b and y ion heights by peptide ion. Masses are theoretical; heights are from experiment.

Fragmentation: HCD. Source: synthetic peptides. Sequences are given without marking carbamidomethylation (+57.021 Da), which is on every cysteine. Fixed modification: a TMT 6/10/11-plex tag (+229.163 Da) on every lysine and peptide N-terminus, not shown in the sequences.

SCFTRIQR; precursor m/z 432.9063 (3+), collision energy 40
175.1190	100	y1
208.6344	1	y3^2
286.6850	3	y4^2
303.1775	28	y2
317.2022	32	b1
337.2088	2	y5^2
410.7430	5	y6^2
416.2616	38	y3
441.2287	26	b5^2
477.2329	81	b2
490.7584	8	y7^2
497.7707	3	b6^2
561.8000	8	b7^2
624.3013	19	b3
725.3490	10	b4

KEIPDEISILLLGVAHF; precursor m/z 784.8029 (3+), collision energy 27
303.1452	53	y2
358.7390	13	b2^2
374.1823	14	y3
415.2810	47	b3^2
521.3209	40	b5^2
530.2722	23	y5
585.8422	16	b6^2
642.3842	25	b7^2
685.9002	22	b8^2
742.4423	25	b9^2
756.4403	15	y7
798.9843	100	b10^2
855.5263	58	b11^2
912.0684	38	b12^2
940.5791	39	b13^2
990.1133	11	b14^2
1025.6318	23	b15^2

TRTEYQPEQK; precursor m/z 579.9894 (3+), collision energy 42
244.1631	9	b2^2
359.2083	47	b4^2
365.7185	11	y4^2
376.2757	56	y1
440.7399	10	b5^2
487.3190	27	b2
504.3343	53	y2
504.7692	50	b6^2
553.2956	9	b7^2
617.8169	16	b8^2
626.3246	6	y8^2
633.3769	36	y3
681.8462	8	b9^2
717.4092	16	b4
730.4297	100	y4
880.4726	20	b5
1008.5312	25	b6
1234.6266	6	b8